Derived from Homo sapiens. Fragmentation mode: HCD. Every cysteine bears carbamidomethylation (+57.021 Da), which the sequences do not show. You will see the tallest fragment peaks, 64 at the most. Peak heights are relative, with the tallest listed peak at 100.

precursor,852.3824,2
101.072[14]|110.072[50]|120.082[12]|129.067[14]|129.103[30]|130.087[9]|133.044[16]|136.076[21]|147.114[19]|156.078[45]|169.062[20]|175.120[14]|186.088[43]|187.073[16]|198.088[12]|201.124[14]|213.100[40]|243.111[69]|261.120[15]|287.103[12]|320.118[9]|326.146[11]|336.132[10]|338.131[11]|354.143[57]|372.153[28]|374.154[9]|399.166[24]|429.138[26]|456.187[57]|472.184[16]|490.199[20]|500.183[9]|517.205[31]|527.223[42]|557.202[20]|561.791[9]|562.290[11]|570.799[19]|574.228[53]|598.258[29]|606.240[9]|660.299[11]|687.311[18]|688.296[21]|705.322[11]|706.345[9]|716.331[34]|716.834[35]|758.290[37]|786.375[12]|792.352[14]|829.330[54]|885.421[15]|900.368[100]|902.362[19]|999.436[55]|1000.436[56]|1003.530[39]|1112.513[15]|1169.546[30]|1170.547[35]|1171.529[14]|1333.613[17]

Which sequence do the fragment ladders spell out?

The precursor appears at m/z 852.3824 with charge 2+; its neutral mass is 1702.750 Da.

Take water plus a proton (19.018) as the start and read the y series from the C-terminus:
y1 156.078: +137.060 = H
y2 213.100: +57.022 = G
y? 399.166: +186.066 = possibly W, or A + D, or E + G
y? 456.187: +57.021 = G
y? 527.223: +71.036 = A
y? 598.258: +71.035 = A
y? 758.290: +160.032 = C(+57.02)
y? 829.330: +71.040 = A
y? 900.368: +71.038 = A
y? 999.436: +99.068 = V
y? 1112.513: +113.077 = L/I
y? 1169.546: +57.033 = G
Last y ion to MH+: 534.21 = a gap, not read here

Reading from the N-terminal end, the b series starts at a proton (1.007):
b? 187.073: +186.066 = possibly W, or A + D, or E + G
b? 372.153: +185.080 = possibly A + N, or G + Q
b? 705.322: +333.169 = a gap, not read here

Between the cleavages of b 372.153 and y 1169.546, by the precursor mass: 163.07 = Y

Putting the steps together: [186.066][185.080]YGLVAACAAG[186.066]GH. This is not a full sequence. Read L as L or I.

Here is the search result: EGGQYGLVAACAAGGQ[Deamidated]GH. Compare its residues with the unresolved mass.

Gap 186.066 -> EG (186.064)
Gap 185.080 -> GQ (185.080)
Gap 186.066 -> GQ[Deamidated] (186.064)
Peptide mass: 1702.737 Da (calculated).

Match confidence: 99%
Annotated peaks:
imm. Q: 101.072
imm. H: 110.072
int AG: 129.067
imm. C(cam): 133.044
imm. Y: 136.076
y1: 156.078
b2-H2O: 169.062
int GQ: 186.088
b2: 187.073
y2: 213.100
int GGQ: 243.111
b4-H2O: 354.143
b4: 372.153
int AACA: 374.154
y4: 399.166
y5: 456.187
b5-H2O: 517.205
y6: 527.223
b6-H2O: 574.228
y7: 598.258
b7-H2O: 687.311
b7-NH3: 688.296
b7: 705.322
y8: 758.290
b8-H2O: 786.375
y9: 829.330
y10: 900.368
y11: 999.436
y11 iso1: 1000.436
y12: 1112.513
y13: 1169.546
y13 iso1: 1170.547